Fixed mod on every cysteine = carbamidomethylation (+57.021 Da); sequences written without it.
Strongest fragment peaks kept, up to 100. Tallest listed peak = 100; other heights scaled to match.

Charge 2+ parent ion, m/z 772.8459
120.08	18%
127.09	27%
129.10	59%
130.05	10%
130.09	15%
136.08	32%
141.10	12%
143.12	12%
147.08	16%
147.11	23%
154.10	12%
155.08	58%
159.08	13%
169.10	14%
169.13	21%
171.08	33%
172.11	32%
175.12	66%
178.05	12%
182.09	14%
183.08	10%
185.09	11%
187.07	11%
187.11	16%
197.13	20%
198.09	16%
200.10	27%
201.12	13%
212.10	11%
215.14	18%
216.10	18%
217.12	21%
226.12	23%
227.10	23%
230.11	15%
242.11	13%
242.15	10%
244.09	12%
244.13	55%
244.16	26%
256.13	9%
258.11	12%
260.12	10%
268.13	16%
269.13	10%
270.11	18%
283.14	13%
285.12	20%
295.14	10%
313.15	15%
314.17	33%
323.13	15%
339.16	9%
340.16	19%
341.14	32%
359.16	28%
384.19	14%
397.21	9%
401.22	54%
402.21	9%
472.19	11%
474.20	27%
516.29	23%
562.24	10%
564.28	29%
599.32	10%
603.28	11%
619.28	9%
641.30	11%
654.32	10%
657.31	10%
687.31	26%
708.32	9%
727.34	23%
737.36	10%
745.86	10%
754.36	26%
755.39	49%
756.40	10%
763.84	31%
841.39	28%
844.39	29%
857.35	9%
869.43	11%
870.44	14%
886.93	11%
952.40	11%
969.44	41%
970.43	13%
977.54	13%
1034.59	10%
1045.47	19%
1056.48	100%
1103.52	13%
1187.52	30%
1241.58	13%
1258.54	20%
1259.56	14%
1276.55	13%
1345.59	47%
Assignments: 136.08: imm. Y | 172.11: a2 | 175.12: y1 | 182.09: b2-H2O | 183.08: b2-NH3 | 200.10: b2 | 212.10: internal-ASA-H2O | 230.11: internal-ASA | 269.13: b3-H2O | 270.11: b3-NH3 | 340.16: b4-H2O | 341.14: b4-NH3 | 384.19: y3-NH3 | 401.22: y3 | 472.19: b5-NH3 | 564.28: y4 | 727.34: y5 | 763.84: parent-H2O^2 | 841.39: y6 | 969.44: y7 | 1056.48: y8 | 1187.52: y9 | 1258.54: y10 | 1345.59: y11
Leading candidate: QASAMSQNYYPER [99%]
Modified residues: none
Molecular formula: C65H97N19O23S
Error: +3.0 ppm
Share of listed intensity explained: 35%
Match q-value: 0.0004
Order taken from the database: Q1-A2, P11-E12

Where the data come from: Taxonomy: Sporothrix sp. Protein cleavage by trypsin. Recorded with HCD fragmentation (instrument: Orbitrap Exploris 480).